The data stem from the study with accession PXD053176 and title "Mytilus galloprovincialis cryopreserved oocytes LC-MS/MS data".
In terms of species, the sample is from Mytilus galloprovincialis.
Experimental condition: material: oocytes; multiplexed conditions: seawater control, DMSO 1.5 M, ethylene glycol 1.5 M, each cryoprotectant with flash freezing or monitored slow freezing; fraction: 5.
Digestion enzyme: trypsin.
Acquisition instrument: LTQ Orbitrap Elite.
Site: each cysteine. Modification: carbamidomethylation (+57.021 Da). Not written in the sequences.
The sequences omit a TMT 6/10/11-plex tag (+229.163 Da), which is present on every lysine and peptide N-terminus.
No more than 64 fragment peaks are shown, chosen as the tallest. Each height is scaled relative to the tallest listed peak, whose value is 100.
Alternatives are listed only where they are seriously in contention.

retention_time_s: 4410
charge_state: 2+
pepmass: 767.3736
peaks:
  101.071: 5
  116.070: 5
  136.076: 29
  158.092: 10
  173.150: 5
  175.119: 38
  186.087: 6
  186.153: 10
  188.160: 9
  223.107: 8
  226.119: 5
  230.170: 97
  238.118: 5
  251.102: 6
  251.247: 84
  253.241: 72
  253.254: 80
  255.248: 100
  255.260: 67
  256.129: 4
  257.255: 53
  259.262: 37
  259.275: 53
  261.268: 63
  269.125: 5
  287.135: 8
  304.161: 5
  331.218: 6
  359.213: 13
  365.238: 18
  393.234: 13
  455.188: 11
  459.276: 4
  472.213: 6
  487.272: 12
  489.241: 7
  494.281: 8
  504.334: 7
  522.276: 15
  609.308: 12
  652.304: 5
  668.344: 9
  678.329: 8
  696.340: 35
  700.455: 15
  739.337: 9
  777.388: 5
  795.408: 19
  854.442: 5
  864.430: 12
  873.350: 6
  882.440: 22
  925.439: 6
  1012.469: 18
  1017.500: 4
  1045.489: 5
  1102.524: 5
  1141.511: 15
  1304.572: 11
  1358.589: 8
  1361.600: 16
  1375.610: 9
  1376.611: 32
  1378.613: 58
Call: YESSVSYGQER - 0.99
Formula: C63[13C]4H101N16[15N]O24
Intensity explained: 33%
Bonds covered: 10 of 10
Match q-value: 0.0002
Precursor neutral mass: 1532.733 Da
What each peak is: Imm-Q at 101.071, Imm-Y at 136.076, y1-NH3 at 158.092, y1 at 175.119, whole tag at 230.170, y2-NH3 at 287.135, y2 at 304.161, a1 at 365.238, b1 at 393.234, y4-NH3 at 472.213, y4 at 489.241, a2 at 494.281, b2 at 522.276, b3 at 609.308, y5 at 652.304, a4 at 668.344, b4-H2O at 678.329, b4 at 696.340, y6 at 739.337, b5 at 795.408, a6 at 854.442, b6-H2O at 864.430, b6 at 882.440, y8 at 925.439, y9 at 1012.469, b8 at 1102.524, y10 at 1141.511